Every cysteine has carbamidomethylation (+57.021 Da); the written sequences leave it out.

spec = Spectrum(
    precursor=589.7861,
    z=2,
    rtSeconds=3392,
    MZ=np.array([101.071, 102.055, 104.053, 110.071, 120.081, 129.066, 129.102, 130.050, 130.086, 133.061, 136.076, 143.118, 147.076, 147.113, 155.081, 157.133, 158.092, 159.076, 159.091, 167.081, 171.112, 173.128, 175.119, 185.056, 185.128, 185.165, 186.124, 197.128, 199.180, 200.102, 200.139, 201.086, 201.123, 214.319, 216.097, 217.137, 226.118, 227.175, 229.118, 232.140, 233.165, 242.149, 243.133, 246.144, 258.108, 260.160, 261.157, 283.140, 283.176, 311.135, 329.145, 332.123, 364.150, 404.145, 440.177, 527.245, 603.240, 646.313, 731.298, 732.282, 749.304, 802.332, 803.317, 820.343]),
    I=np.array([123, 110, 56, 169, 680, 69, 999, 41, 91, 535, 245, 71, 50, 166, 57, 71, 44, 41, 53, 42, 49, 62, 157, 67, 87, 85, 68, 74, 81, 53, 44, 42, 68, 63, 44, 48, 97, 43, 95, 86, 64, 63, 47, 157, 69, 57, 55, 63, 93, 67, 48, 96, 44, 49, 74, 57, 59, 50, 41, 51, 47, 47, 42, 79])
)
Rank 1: QAQEYEALLN 99%
Matched intensity: 29%
Protein match: Keratin, type I cytoskeletal 18 (Krt18, P05784)
Location: 352-361
Taxon: Mus musculus
Observed mass: 1177.558 Da
Termini: one end was not made by the enzyme
Stretches of unproven order: Q1-A2, Q3-E6
Fragment ions:
101.071  a1
102.055  E immonium
133.061  y1
136.076  Y immonium
200.102  b2
229.118  y2-NH3
246.144  y2
311.135  b3-NH3
329.145  int(AQE)
364.150  int(YEA)
440.177  b4-NH3
603.240  b5-NH3
731.298  b6-H2O
732.282  b6-NH3
749.304  b6
802.332  b7-H2O
803.317  b7-NH3
820.343  b7

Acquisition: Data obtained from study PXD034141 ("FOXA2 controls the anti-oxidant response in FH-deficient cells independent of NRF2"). The sample was prepared from Mus musculus. Sample details: strain: Fh1-/- clone 1 cell line; material: cells; genotype: Fh1 knockout; time: 48 hours culture; extract: RIME immunoprecipitation, on-bead tryptic digest. Cleavage enzyme: trypsin. MS/MS on Q Exactive HF, fragmentation by HCD.